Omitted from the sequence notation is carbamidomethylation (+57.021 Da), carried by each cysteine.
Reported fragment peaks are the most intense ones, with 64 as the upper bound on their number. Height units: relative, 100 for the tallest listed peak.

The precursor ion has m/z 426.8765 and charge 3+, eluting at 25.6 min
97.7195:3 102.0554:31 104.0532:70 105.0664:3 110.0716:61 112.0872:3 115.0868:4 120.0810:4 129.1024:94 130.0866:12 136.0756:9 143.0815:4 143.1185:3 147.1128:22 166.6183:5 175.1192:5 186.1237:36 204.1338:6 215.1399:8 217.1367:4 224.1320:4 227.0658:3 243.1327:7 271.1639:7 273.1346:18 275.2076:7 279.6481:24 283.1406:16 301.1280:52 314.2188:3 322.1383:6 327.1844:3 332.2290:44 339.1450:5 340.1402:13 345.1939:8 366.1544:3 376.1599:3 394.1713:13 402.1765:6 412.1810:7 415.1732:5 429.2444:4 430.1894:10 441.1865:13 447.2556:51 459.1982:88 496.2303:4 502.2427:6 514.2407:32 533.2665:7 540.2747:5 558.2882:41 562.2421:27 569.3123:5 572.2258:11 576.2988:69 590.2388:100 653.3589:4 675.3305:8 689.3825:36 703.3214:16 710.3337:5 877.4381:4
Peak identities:
590.2388: b5
129.1024: y1-H2O
459.1982: b4
104.0532: immonium M
576.2988: y5
110.0716: immonium H
301.1280: b2
447.2556: y4
332.2290: y3
558.2882: y5-H2O
186.1237: int. GK
689.3825: y6
102.0554: immonium E
562.2421: a5
279.6481: y5-H2O 2+
147.1128: y1
273.1346: a2
703.3214: b6
441.1865: b4-H2O
130.0866: y1-NH3
572.2258: b5-H2O
430.1894: int. EDGK
136.0756: immonium Y
345.1939: y6 2+
675.3305: a6
215.1399: int. LE-CO
275.2076: y2
243.1327: int. LE
402.1765: b3
322.1383: int. YTG
166.6183: y3 2+
224.1320: y4 2+
429.2444: y4-H2O
877.4381: y8
314.2188: y3-H2O
Proposed peptide: HYTGMLEDGKK
Confidence: 0.99
Modifications: none
Bonds covered: 9 of 10
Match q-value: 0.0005
Observed mass: 1277.608 Da
Cleavage: one end was not made by the enzyme

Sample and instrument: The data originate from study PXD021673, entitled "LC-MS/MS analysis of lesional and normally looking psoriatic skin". Taxon: Homo sapiens. Experimental condition: material: healthy skin; clinical group: healthy volunteer. Proteins were cut into peptides with trypsin. Measured on Q Exactive (HCD).